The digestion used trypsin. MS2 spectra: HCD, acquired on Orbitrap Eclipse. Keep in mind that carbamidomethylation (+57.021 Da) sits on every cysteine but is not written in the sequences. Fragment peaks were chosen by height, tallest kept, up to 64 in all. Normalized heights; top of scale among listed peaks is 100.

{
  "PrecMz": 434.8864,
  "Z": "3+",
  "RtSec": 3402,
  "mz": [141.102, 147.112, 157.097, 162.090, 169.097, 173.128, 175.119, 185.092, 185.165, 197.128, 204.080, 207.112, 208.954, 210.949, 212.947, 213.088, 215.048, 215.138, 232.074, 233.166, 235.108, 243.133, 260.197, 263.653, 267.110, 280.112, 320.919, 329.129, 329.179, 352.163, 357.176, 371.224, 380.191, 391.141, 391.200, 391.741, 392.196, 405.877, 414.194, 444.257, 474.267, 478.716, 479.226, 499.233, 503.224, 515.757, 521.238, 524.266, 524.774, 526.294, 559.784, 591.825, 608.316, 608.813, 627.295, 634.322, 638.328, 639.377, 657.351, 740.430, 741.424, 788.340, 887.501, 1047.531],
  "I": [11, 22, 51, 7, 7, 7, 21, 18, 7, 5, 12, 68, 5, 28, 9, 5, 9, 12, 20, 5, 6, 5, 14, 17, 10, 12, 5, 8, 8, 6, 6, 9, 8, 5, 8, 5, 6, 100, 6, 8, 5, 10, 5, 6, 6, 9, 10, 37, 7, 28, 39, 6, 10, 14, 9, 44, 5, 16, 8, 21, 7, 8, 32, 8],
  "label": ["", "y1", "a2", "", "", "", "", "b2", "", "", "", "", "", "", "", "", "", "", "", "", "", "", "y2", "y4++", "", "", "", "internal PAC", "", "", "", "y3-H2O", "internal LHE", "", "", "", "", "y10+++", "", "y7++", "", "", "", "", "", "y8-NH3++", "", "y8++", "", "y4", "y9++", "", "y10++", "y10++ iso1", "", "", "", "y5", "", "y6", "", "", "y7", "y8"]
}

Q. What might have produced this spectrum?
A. SPACFTLHELK
Chance of being right: 0.99